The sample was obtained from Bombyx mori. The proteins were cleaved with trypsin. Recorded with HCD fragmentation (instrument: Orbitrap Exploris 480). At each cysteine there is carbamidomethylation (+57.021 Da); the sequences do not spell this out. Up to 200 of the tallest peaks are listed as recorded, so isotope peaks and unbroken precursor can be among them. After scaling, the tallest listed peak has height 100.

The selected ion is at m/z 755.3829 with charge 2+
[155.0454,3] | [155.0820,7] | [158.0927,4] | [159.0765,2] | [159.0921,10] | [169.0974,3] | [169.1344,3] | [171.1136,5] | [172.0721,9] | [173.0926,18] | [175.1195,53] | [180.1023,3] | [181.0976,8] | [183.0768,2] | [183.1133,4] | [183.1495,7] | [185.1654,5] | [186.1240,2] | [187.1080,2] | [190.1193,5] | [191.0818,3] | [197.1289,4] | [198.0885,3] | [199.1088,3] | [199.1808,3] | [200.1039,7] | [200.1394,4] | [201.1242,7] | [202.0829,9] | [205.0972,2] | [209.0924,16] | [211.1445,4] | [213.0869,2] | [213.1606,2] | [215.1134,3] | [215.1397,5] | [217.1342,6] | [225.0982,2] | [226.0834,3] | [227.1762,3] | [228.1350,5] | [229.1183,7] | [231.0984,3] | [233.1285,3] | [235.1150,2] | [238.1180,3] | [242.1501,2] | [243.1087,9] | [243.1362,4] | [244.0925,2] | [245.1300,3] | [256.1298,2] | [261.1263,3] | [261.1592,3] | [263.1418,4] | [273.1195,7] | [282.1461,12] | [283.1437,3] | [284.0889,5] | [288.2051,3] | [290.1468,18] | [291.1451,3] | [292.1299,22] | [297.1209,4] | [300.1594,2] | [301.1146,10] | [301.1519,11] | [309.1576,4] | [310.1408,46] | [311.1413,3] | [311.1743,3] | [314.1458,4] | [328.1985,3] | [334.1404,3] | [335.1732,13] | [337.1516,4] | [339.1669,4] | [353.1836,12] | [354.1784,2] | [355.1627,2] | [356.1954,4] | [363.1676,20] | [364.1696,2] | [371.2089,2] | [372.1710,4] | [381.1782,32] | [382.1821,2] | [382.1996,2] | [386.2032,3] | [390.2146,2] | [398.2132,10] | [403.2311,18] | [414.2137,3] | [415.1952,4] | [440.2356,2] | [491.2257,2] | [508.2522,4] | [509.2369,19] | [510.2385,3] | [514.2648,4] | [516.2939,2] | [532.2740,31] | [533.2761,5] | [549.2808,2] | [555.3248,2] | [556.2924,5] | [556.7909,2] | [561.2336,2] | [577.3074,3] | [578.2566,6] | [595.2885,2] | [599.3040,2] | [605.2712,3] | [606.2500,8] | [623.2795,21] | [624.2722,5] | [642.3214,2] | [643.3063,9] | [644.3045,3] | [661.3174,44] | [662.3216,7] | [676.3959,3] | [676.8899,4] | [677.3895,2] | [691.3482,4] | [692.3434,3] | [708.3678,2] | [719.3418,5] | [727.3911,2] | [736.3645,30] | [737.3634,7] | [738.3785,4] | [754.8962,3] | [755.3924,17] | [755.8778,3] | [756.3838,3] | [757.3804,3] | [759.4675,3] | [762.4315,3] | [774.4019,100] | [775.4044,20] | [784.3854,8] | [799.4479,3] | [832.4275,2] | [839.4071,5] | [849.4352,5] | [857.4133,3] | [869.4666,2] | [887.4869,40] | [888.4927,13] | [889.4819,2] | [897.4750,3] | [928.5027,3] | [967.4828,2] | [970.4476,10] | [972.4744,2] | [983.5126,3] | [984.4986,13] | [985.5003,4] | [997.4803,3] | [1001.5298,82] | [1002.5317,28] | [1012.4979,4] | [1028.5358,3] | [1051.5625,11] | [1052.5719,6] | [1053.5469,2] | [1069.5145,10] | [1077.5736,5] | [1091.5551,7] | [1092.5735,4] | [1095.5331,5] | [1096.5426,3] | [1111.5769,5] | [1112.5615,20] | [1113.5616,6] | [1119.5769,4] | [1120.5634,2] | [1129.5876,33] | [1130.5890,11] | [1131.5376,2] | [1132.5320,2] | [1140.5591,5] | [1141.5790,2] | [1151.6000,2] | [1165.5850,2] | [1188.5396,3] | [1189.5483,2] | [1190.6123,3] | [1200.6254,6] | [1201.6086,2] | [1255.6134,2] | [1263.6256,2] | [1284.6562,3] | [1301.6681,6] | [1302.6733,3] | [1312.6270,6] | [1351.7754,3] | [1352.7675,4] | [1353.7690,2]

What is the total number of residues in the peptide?
Number of residues: 13.

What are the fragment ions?
175.12 → y1
290.15 → y2
403.23 → y3
532.27 → y4
661.32 → y5
774.40 → y6
887.49 → y7
1001.53 → y8
1129.59 → y9
1200.63 → y10
1301.67 → y11
209.09 → b2
310.14 → b3
381.18 → b4
509.24 → b5
623.28 → b6
736.36 → b7
158.09 → y1-NH3
273.12 → y2-NH3
386.20 → y3-NH3
514.26 → y4-H2O
643.31 → y5-H2O
983.51 → y8-H2O
984.50 → y8-NH3
1111.58 → y9-H2O
1112.56 → y9-NH3
556.29 → y9-H2O++
1284.66 → y11-NH3
691.35 → y12-NH3++
191.08 → b2-H2O
292.13 → b3-H2O
363.17 → b4-H2O
491.23 → b5-H2O
605.27 → b6-H2O
606.25 → b6-NH3
719.34 → b7-NH3
832.43 → b8-NH3
181.10 → a2
282.15 → a3
353.18 → a4
595.29 → a6
708.37 → a7
155.08 → internal TA-H2O
171.11 → internal PT-CO
173.09 → internal TA
199.11 → internal PT
199.18 → internal IL-CO
200.10 → internal AQ
200.14 → internal NI-CO
201.12 → internal ID-CO
215.11 → internal QN-CO
215.14 → internal LE-CO
227.18 → internal IL
228.14 → internal NI
229.12 → internal ID
243.11 → internal QN
243.14 → internal LE
301.15 → internal TAQ
314.15 → internal AQN
356.20 → internal QNI
415.20 → internal TAQN
311.14 → b3 M+1
364.17 → b4-H2O M+1
382.18 → b4 M+1
510.24 → b5 M+1
533.28 → y4 M+1
556.79 → y9-H2O++ M+1
644.30 → y5-H2O M+1
662.32 → y5 M+1
737.36 → b7 M+1
775.40 → y6 M+1
888.49 → y7 M+1
985.50 → y8-NH3 M+1
1002.53 → y8 M+1
1113.56 → y9-NH3 M+1
1130.59 → y9 M+1
1302.67 → y11 M+1

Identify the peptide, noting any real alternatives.
1. (-17.03)-QPTAQNILEEIDR 0.99